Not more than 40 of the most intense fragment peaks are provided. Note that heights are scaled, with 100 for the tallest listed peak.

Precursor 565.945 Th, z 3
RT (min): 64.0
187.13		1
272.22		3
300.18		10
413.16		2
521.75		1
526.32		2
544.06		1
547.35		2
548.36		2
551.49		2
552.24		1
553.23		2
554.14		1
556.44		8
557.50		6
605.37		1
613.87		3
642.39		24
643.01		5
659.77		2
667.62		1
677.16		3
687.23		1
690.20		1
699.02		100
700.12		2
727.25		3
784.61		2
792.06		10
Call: IWLGLANEDDAWHR (90%)
Molecular formula: C77H110N22O22
Theoretical neutral mass: 1694.8165 Da
Matched intensity: 76%
Bonds covered: 4 of 13
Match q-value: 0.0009
Measured neutral mass: 1694.813 Da
Residues whose order the peaks leave open: L5-R14
Annotation:
699.02,y12++
642.39,y11++
300.18,b2+
792.06,y13++
272.22,a2+
613.87,y10++
413.16,b3+

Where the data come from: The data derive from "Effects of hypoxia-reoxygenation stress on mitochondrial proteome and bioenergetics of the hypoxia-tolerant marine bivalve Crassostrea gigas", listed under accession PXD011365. Taxon: Magallana gigas. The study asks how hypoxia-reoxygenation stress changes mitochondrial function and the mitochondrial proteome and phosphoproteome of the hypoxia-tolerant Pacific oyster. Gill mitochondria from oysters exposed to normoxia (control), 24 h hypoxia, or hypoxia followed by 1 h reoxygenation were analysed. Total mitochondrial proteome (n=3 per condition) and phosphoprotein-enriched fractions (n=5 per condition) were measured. Sample conditions: material: gill mitochondria. Digestion: trypsin. The spectra were recorded with CID fragmentation. MS2 resolution: low (0.5 m/z tolerance).